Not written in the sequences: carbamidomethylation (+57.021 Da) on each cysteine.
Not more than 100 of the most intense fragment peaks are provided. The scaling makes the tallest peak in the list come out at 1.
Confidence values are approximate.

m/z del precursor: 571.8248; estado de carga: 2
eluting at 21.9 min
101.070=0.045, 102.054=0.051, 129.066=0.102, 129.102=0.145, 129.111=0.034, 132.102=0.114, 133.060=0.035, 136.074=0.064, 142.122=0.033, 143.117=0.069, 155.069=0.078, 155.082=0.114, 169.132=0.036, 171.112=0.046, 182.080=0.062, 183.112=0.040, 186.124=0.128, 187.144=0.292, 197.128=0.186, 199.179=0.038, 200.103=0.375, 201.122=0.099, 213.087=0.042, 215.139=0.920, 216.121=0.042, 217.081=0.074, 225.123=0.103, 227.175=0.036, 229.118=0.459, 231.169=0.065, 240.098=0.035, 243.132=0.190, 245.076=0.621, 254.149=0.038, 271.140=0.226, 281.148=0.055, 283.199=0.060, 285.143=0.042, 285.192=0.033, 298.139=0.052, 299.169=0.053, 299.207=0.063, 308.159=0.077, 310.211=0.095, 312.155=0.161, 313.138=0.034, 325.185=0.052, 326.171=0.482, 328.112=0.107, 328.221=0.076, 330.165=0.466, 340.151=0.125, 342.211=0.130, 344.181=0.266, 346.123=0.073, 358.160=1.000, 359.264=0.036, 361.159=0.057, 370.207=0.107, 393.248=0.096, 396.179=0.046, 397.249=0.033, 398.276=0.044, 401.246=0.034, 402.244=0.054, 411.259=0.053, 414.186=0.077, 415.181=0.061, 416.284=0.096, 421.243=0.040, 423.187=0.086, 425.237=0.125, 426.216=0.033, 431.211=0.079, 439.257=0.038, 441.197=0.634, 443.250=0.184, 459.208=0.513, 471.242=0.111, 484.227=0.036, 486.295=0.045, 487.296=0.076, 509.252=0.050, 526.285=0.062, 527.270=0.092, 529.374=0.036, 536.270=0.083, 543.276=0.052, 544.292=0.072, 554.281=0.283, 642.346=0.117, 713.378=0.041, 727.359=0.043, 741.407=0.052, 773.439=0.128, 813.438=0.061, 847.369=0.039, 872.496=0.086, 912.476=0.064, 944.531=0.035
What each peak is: y1 +L = 132.102; y2 +V = 231.169; y3 +K = 359.264; y4 +G = 416.284; y5 +L = 529.374; y7 +DE = 773.439; b2 +AG = 129.066; b3 +A = 200.103; b4 +A = 271.140; b5 +V = 370.207; b8 +DEL = 727.359; b10 +GK = 912.476; y4-H2O = 398.276; a2 = 101.070; a5 = 342.211; immonium E = 102.054
Suggested sequence: AGAAVDELGKVL
Match confidence: 90%
Mods: none
Elemental formula: C50H87N13O17
Calculated monoisotopic mass: 1141.6343 Da
Matched intensity: 13%
Precursor neutral mass: 1141.635 Da

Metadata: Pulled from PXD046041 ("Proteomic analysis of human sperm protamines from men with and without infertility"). Source organism: Homo sapiens. The study assesses protamine isoforms and post-translational modifications in human sperm to find how they differ in infertile men with reduced sperm motility or low sperm count. Sperm from fertile normozoospermic men, infertile asthenozoospermic men and infertile oligoasthenoteratozoospermic men were analysed by top-down and bottom-up LC-MS. These bottom-up runs digest gel-isolated protamine bands with trypsin, chymotrypsin or elastase. Hypotonic sperm lysis, reduction/alkylation, HCl acid extraction and TCA precipitation of protamines; SDS-PAGE protamine 1/2 bands digested with trypsin, chymotrypsin or elastase; nanoLC C18 30 min gradient, Orbitrap Fusion Lumos data-dependent MS/MS. Sample conditions: material: sperm; extract: acid-extracted protamines, gel bands of protamine 1 and 2. enzyme=chymotrypsin. The spectra were recorded on Orbitrap Fusion Lumos.